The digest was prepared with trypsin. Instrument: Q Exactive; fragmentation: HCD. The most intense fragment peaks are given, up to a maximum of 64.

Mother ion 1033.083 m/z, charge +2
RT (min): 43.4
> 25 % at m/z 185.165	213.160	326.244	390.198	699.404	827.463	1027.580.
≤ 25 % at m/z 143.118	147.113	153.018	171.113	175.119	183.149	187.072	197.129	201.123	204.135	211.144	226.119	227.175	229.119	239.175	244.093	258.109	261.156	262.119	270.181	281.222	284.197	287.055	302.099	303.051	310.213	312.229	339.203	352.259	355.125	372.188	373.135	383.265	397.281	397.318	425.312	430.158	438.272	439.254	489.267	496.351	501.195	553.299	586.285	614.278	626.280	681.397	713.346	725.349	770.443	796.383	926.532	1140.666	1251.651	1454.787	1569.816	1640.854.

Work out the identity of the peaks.
147.113 y1 +K; 204.135 y2 +G; 261.156 y3 +G; 390.198 y4 +E; 489.267 y5 +V; 699.404 y7 +PL; 770.443 y8 +A; 827.463 y9 +G; 926.532 y10 +V; 1027.580 y11 +T; 1140.666 y12 +I; 1454.787 y15 +GEQ; 1569.816 y16 +N(deam); 1640.854 y17 +A; 213.160 b2 +VL; 326.244 b3 +L; 425.312 b4 +V; 496.351 b5 +A; 372.188 y4-H2O; 681.397 y7-H2O; 185.165 a2; 397.318 a4; 143.118 int(VA-CO); 171.113 int(VA); 183.149 int(PL-CO); 187.072 int(AN(deam)); 201.123 int(TV); 211.144 int(PL); 226.119 int(GAP); 227.175 int(LL); 229.119 int(VE); 244.093 int(AN(deam)G); 258.109 int(EQ); 284.197 int(LVA); 302.099 int(N(deam)GE); 310.213 int(PLV); 339.203 int(GAPL); 373.135 int(AN(deam)GE); 397.281 int(LLVA); 430.158 int(N(deam)GEQ); 439.254 int(PLVE); 553.299 int(PLVEGG)

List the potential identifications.
VLLVAN(deam)GEQITVGAPLVEGGK (confidence 98%)

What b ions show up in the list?
b2, b3, b4 and b5.

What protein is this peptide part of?
Large ribosomal subunit protein bL21 (rplU, A0A191W197), residues 38 to 58.

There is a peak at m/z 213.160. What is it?
m/z 213.160 represents b2, namely the first 2 residues (VL), charge 1+.

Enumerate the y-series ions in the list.
y1, y2, y3, y4, y5, y7, y8, y9, y10, y11, y12, y15, y16 and y17.